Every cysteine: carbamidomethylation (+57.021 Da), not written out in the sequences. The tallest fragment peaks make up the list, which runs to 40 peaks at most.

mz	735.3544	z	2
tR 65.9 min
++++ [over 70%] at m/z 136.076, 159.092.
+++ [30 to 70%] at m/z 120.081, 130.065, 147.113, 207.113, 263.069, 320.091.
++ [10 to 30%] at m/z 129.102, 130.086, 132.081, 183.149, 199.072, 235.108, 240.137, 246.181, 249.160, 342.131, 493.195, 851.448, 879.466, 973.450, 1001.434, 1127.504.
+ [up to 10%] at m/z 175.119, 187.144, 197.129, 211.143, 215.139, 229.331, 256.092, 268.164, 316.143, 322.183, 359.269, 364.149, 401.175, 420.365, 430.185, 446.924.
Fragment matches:
| m/z | ion |
|---|---|
| 147.113 | y1 +K |
| 246.181 | y2 +V |
| 359.269 | y3 +L |
| 851.448 | y7 |
| 263.069 | b2 +M[Oxidation]D |
| 320.091 | b3 +G |
| 129.102 | y1-18 |
| 130.086 | y1-17 |
| 199.072 | b2-64 |
| 256.092 | b3-64 |
| 207.113 | internal SF-28 |
| 235.108 | internal SF |
| 364.149 | internal SFE |
| 493.195 | internal SFEE |
| 120.081 | immonium F |
| 159.092 | immonium W |
Interpretation: M[Oxidation]DGWISFEELVK
Probability: 0.99
Chemical formula: C67H100N14O21S; Intensity explained: 56%; Backbone bonds with an ion: 6 of 11; Precursor neutral mass: 1468.694 Da; Order taken from the database: M1-D2, W4-I5, S6-E9

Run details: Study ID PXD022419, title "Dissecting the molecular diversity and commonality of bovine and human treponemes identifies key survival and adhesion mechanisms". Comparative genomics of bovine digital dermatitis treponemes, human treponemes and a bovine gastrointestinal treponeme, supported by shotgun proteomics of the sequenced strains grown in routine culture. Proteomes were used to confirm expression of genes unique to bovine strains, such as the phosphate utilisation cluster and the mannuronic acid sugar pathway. Sample details: organism: Treponema pedis; material: cell pellet. Proteins were subjected to digestion with trypsin. Analysis was carried out on Q Exactive.